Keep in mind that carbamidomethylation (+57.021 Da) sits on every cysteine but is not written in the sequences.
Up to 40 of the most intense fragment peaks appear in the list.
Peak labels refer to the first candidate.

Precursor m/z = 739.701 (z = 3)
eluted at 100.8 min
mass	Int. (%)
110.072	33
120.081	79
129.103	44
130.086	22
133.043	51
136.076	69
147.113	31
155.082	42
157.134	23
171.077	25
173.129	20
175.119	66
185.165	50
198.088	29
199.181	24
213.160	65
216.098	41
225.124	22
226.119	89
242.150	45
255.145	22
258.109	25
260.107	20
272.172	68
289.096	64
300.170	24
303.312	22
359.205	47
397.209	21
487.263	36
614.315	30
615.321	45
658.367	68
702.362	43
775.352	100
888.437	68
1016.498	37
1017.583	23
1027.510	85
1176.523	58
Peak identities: 133.04 [imm(C(cam))] | 155.08 [b2-H2O+] | 175.12 [y1+] | 226.12 [b3-H2O+] | 255.15 [y2-NH3+] | 272.17 [y2+] | 359.21 [y3+] | 487.26 [y4+] | 614.32 [b6+] | 615.32 [y5+] | 775.35 [y6+] | 888.44 [y7+] | 1016.50 [y8+] | 1176.52 [y9+]
Proposed peptide: ATALQEISQVCQLCQQSPR, 99%
Modifications: only the fixed ones
Molecular formula: C90H153N29O32S2
Calculated monoisotopic mass: 2216.0678 Da
Explained intensity: 43%
Bond coverage: 10 of 18
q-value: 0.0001
Protein: MAU2 chromatid cohesion factor homolog (Mau2, Q9D2X5)
Species: Mus musculus
Order taken from the database: A1-E6, I7-V10

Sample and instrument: The sample material stems from Mus musculus. Conditions of this sample: strain: C57BL/6J; material: isolated lung alveolar type 2 cells; genotype: wild type (WT/CreERT). Cleaved with trypsin. MS2 spectra: HCD, acquired on Q Exactive HF.